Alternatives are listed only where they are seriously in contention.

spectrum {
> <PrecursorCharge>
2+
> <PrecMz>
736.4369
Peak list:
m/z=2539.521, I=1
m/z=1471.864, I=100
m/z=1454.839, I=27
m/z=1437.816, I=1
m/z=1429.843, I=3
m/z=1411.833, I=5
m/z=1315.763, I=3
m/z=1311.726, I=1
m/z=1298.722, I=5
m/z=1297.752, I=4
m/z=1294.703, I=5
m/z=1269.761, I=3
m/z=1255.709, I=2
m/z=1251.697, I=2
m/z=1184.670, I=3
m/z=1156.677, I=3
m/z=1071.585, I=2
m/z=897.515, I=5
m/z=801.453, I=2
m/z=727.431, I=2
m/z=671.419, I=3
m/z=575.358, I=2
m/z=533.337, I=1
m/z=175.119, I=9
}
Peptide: [+304.2071]-NRPEVGNLLR (confidence 99%)
Formula: C57[13C]7H111N19[15N]2O18 | Monoisotopic mass: 1470.8592 Da | Precursor error: +0.1 ppm | Observed mass: 1470.859 Da
Peaks accounted for:
- 175.119: y1
- 575.358: b2
- 671.419: y6
- 727.431: precursor-H2O^2
- 801.453: b4
- 897.515: y8
- 1071.585: b7
- 1156.677: a8
- 1184.670: b8
- 1269.761: a9
- 1297.752: b9
- 1471.864: precursor

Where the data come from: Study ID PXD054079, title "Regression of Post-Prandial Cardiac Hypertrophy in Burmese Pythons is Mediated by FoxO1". The sample was prepared from Python bivittatus. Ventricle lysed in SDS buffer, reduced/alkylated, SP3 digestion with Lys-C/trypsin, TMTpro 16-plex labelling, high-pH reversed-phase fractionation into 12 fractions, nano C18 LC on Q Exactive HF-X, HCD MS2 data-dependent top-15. Conditions of this sample: material: heart ventricle tissue; mixed: pooled feeding timepoints (TMT multiplex). The proteins underwent trypsin digestion. Instrument for these spectra: Q Exactive HF-X. The peak lists were processed by MaxQuant, which moves fragments of known charge to their 1+ m/z.